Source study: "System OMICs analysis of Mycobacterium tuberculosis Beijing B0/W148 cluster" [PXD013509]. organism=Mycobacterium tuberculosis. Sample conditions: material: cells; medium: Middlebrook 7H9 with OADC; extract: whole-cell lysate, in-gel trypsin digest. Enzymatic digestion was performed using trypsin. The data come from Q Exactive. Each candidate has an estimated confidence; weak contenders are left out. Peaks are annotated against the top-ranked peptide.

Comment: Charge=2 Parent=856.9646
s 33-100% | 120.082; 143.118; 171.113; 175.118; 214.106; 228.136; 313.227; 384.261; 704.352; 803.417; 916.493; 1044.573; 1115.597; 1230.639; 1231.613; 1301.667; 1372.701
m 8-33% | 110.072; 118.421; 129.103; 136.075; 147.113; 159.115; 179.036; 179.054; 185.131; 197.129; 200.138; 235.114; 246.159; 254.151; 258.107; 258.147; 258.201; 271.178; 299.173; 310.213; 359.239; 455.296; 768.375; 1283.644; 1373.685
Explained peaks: 143.12 -> a2 | 171.11 -> b2 | 175.12 -> y1 | 200.14 -> a3 | 228.14 -> b3 | 246.16 -> y2 | 258.11 -> int. AAD | 359.24 -> y3 | 704.35 -> y6 | 803.42 -> y7 | 916.49 -> y8 | 1044.57 -> y9 | 1115.60 -> y10 | 1230.64 -> y11 | 1283.64 -> y12-H2O | 1301.67 -> y12 | 1372.70 -> y13
Rank 1: GLGLAADAQLVSEELAR
P(correct): 99%
Lower-ranked matches: nothing close
Formula: C73H125N21O26 | Backbone bonds with an ion: 13 of 16 | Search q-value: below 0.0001 | Protein's organism: Mycobacterium tuberculosis